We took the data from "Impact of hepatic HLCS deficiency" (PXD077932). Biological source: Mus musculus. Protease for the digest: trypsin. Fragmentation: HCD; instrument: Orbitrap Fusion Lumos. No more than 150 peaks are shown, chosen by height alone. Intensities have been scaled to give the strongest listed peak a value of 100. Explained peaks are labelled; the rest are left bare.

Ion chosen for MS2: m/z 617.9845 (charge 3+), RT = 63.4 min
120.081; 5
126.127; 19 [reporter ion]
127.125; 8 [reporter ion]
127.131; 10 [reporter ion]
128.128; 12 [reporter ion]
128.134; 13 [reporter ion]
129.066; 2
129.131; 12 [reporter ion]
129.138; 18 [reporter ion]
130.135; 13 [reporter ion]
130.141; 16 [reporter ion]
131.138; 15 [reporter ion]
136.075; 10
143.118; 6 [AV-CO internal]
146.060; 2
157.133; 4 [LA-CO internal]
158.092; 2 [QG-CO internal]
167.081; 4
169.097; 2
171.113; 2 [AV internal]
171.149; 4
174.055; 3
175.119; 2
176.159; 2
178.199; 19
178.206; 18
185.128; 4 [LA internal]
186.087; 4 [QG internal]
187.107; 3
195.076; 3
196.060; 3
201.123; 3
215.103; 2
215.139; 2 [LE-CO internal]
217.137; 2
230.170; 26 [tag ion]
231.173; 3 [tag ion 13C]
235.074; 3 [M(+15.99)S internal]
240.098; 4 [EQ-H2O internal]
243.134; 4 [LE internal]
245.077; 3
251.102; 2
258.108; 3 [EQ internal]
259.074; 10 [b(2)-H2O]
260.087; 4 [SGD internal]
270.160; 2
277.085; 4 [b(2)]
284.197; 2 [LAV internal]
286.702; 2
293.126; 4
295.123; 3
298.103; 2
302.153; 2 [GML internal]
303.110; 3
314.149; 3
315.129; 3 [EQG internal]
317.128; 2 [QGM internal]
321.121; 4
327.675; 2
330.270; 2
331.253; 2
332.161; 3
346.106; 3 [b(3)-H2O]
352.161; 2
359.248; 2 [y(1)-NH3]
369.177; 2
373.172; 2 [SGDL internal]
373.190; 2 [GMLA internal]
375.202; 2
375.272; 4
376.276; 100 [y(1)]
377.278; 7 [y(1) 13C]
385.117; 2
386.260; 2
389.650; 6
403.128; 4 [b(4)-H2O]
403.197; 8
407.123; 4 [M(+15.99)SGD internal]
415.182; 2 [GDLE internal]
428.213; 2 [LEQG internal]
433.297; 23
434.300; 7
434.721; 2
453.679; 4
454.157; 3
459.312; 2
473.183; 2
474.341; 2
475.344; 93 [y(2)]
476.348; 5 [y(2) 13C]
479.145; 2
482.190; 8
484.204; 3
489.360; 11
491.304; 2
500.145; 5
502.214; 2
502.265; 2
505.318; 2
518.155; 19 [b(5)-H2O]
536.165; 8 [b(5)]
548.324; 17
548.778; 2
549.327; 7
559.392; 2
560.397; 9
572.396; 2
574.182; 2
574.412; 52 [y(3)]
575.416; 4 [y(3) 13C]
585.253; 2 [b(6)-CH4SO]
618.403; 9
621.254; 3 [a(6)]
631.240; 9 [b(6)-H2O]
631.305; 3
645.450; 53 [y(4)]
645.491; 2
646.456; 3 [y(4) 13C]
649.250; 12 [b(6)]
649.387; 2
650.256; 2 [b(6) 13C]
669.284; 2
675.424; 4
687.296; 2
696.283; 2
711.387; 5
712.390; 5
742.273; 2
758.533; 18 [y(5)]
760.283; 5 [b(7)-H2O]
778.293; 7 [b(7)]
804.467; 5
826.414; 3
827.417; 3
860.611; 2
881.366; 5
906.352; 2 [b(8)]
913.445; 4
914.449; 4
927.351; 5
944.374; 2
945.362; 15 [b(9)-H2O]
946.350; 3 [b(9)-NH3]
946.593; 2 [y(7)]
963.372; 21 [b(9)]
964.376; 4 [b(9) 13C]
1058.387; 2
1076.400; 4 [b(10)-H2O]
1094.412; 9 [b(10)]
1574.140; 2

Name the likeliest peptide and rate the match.
- EM(+15.99)SGDLEQGMLAVVK(+229.16) - 0.99

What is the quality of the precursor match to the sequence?
Compared with the calculated m/z (617.9846), the error amounts to -0.2 ppm.

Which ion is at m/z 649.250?
The identity of the m/z 649.250 peak is b(6): the first 6 residues (EMSGDL), charge 1+.

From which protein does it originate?
Annexin A11 (Anxa11, P97384), residues 411 to 425.

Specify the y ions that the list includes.
y1, y2, y3, y4, y5 and y7.